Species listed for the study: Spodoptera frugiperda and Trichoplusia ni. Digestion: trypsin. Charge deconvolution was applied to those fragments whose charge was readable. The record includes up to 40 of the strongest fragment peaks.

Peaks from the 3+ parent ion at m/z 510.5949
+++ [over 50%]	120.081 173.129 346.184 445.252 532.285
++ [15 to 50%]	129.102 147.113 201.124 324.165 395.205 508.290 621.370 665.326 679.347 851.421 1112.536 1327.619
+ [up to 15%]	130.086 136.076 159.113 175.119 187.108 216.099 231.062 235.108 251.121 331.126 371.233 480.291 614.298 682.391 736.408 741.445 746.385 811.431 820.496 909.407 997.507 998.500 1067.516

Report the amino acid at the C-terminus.
Arginine (R).

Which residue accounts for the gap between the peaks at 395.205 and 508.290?
The observed gap, 113.085, agrees with the residue mass of leucine or isoleucine (L/I), 113.084.

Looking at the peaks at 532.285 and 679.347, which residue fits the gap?
With a residue mass of 147.068, phenylalanine (F) matches the gap of 147.062.

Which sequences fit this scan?
SVHALIN[Deamidated]DFSVGNR
How sure: firm

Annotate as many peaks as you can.
y1 at 175.119, y3 at 346.184, y4 at 445.252, y5 at 532.285, y6 at 679.347, y8 at 909.407, b2 at 187.108, b3 at 324.165, b4 at 395.205, b5 at 508.290, b6 at 621.370, b7 at 736.408, b8 at 851.421, b9 at 998.500, b10-H2O at 1067.516, a2 at 159.113, a5 at 480.291, int N[Deamidated]D at 231.062, int FS at 235.108, Imm-F at 120.081

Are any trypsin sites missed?
Count: 0.